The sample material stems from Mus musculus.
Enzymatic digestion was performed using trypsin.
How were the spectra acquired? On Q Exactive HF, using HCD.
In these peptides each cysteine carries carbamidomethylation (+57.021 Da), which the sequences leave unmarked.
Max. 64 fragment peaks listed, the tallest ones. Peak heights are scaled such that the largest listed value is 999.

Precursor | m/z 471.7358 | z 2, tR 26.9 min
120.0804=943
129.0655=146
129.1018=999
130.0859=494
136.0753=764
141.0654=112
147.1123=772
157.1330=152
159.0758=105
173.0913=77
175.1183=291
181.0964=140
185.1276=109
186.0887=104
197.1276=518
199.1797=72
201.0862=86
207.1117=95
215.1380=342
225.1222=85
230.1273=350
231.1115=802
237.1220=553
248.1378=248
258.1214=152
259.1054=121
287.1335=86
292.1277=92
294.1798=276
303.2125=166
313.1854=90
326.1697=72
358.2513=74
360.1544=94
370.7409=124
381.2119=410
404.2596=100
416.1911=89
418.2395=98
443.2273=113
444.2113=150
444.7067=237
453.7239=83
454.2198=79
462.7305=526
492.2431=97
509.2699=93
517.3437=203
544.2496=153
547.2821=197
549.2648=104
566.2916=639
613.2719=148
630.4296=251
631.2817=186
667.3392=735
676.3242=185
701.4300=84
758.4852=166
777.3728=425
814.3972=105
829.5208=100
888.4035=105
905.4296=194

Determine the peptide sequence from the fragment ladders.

Given a precursor m/z of 471.7358 and a charge of 2+, the neutral mass equals 941.457 Da.

y ladder (C-terminus first), start = water + proton (19.018):
y1 147.1123: +128.0945 = K
y2 294.1798: +147.0675 = F
y3 381.2119: +87.0321 = S
y4 509.2699: +128.0580 = Q
y5 566.2916: +57.0217 = G
y6 667.3392: +101.0476 = T
Intact peptide (MH+) less the final y ion: 275.13 = a gap (could be F + Q, or K + M(+15.99), in either order)

So far the sequence reads [275.13]TGQSFK, with masses in place of the unread parts.

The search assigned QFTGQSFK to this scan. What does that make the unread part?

QF weighs 275.127, for the gap of 275.13.
Total: 941.461 Da calculated, 941.457 Da from the precursor.

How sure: 0.99
What each peak is: 120.0804 -> immonium F, 129.1018 -> y1-H2O, 130.0859 -> y1-NH3, 147.1123 -> y1, 248.1378 -> a2, 258.1214 -> b2-H2O, 259.1054 -> b2-NH3, 287.1335 -> internal TGQ, 294.1798 -> y2, 360.1544 -> b3-NH3, 381.2119 -> y3, 416.1911 -> b4-H2O, 462.7305 -> prec-H2O 2+, 492.2431 -> y4-NH3, 509.2699 -> y4, 544.2496 -> b5-H2O, 549.2648 -> y5-NH3, 566.2916 -> y5, 631.2817 -> b6-H2O, 667.3392 -> y6